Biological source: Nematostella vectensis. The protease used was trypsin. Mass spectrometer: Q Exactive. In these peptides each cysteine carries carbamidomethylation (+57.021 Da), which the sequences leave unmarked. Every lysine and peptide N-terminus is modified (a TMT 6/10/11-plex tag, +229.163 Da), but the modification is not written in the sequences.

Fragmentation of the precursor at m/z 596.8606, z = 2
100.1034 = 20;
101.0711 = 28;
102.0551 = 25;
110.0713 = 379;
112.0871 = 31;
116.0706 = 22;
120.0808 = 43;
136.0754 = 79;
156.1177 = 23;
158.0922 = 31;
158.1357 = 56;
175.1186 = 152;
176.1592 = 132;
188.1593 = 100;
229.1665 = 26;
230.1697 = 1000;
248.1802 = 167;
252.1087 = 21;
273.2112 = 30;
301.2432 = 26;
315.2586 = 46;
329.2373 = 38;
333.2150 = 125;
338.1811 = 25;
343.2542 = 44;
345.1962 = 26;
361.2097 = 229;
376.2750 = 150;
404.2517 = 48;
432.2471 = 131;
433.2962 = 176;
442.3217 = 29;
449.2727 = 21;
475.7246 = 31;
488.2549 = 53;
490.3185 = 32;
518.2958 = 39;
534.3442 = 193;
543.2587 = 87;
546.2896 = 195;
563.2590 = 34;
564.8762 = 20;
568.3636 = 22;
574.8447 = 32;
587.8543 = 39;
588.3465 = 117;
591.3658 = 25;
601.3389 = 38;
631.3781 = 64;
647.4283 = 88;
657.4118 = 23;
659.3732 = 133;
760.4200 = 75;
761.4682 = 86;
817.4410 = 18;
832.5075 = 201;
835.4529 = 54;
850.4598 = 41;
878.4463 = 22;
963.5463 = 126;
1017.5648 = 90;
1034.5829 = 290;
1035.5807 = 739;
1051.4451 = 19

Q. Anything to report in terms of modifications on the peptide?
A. Negative.

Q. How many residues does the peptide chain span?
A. The peptide has 7 residues.

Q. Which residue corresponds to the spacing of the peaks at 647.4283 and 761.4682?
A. The gap is 114.0399, which matches asparagine (N), residue mass 114.0429.

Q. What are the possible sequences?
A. MANLTGK
Estimated probability: 99%
Other candidates: none close

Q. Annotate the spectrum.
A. 376.2750 (y(1)+); 433.2962 (y(2)+); 534.3442 (y(3)+); 647.4283 (y(4)+); 761.4682 (y(5)+); 832.5075 (y(6)+); 361.2097 (b(1)+); 432.2471 (b(2)+); 546.2896 (b(3)+); 659.3732 (b(4)+); 760.4200 (b(5)+); 817.4410 (b(6)+); 333.2150 (a(1)+); 404.2517 (a(2)+); 518.2958 (a(3)+); 631.3781 (a(4)+); 587.8543 (p-H2O++); 588.3465 (p-NH3++); 230.1697 (intact tag)

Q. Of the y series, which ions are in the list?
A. y1, y2, y3, y4, y5 and y6.

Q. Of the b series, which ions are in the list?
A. b1, b2, b3, b4, b5 and b6.

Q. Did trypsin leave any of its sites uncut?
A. It has none.